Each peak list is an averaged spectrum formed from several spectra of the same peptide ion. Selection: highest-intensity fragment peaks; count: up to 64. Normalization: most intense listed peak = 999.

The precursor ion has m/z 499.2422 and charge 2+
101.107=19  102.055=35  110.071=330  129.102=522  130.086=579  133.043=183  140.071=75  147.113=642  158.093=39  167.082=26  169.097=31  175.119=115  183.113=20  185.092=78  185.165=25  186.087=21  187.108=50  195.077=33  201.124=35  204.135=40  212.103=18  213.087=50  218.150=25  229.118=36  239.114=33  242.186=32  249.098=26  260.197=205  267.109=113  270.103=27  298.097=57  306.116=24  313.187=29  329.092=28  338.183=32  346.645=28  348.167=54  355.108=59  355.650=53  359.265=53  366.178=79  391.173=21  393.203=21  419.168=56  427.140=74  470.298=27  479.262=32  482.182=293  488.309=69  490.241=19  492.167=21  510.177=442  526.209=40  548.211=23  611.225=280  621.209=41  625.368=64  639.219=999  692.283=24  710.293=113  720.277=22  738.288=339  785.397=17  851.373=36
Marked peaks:
- 147.11: y1
- 260.20: y2
- 359.27: y3
- 488.31: y4
- 625.37: y5
- 313.19: y5^2
- 785.40: y6
- 393.20: y6^2
- 213.09: b2
- 510.18: b4
- 639.22: b5
- 738.29: b6
- 851.37: b7
- 129.10: y1-H2O
- 130.09: y1-NH3
- 242.19: y2-H2O
- 470.30: y4-H2O
- 195.08: b2-H2O
- 355.11: b3-H2O
- 492.17: b4-H2O
- 621.21: b5-H2O
- 720.28: b6-H2O
- 185.09: a2
- 482.18: a4
- 611.23: a5
- 710.29: a6
- 490.24: precursor-H2O^2
- 201.12: int(EV-CO)
- 229.12: int(EV)
- 239.11: int(HE-CO)
- 249.10: int(HE-H2O)
- 267.11: int(HE)
- 270.10: int(C(cam)H-CO)
- 298.10: int(C(cam)H)
- 348.17: int(HEV-H2O)
- 366.18: int(HEV)
- 427.14: int(C(cam)HE)
- 479.26: int(HEVL)
- 526.21: int(C(cam)HEV)
- 101.11: immonium K
- 102.06: immonium E
- 110.07: immonium H
- 133.04: immonium C(cam)
Candidate peptides:
* E(pyro)TC(cam)HEVLK: 99%
PTMs: cyclisation to pyroglutamate on E1 and carbamidomethylation on C3
Molecular formula: C42H68N12O14S
Theoretical neutral mass: 996.4699 Da
Matched intensity: 89%
Backbone bonds with an ion: 6 of 7
Protein match: Citrate synthase (gltA, P0ABH7)
Organism: Escherichia coli
Residues the ladder does not order: E1-T2

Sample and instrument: The sample comes from Escherichia coli. Precursors were fragmented using HCD.